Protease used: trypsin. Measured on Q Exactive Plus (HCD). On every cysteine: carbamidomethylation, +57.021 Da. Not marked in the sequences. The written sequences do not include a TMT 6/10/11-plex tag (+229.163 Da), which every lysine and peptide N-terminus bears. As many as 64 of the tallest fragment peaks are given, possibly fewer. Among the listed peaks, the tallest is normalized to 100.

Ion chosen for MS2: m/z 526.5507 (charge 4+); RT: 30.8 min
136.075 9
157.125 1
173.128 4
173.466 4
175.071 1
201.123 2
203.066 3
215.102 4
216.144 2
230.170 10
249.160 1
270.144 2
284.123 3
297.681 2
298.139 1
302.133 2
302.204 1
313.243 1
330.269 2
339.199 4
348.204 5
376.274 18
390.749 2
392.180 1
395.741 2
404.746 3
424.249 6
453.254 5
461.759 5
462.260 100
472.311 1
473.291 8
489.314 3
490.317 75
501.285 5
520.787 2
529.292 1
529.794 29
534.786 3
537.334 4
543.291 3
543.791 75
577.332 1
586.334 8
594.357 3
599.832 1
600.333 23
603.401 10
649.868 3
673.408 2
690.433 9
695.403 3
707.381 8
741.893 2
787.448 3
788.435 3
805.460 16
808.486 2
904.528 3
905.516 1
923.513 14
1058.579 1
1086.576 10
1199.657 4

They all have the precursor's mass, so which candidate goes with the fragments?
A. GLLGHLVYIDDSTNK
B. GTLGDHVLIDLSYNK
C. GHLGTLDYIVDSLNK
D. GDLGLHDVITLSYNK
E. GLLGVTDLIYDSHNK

Select C (GHLGTLDYIVDSLNK).

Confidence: firm, 99%
Fragment matches:
462.260  b7(2+)
543.791  b8(2+)
490.317  y2
600.333  b9(2+)
376.274  y1
805.460  y5
923.513  b7
603.401  y3
1086.576  b8
230.170  cleaved tag
690.433  y4
136.075  imm Y
473.291  y2-17
707.381  b11(2+)
424.249  b2
348.204  b5(2+)
453.254  b7-18(2+)
173.128  SL-28 internal
339.199  b5-18(2+)
537.334  b3
215.102  VD internal
1199.657  b9
534.786  b8-18(2+)
788.435  y5-17
404.746  b6(2+)
284.123  VDS-18 internal
695.403  b5
904.528  y6
787.448  y5-18
594.357  b4
649.868  b10(2+)
203.066  DS internal
395.741  b6-18(2+)
741.893  b12-18(2+)
808.486  b6
302.133  VDS internal
297.681  b4(2+)
673.408  y4-17
201.123  SL internal
302.204  y3(2+)
1058.579  a8
392.180  LDY internal
175.071  DS-28 internal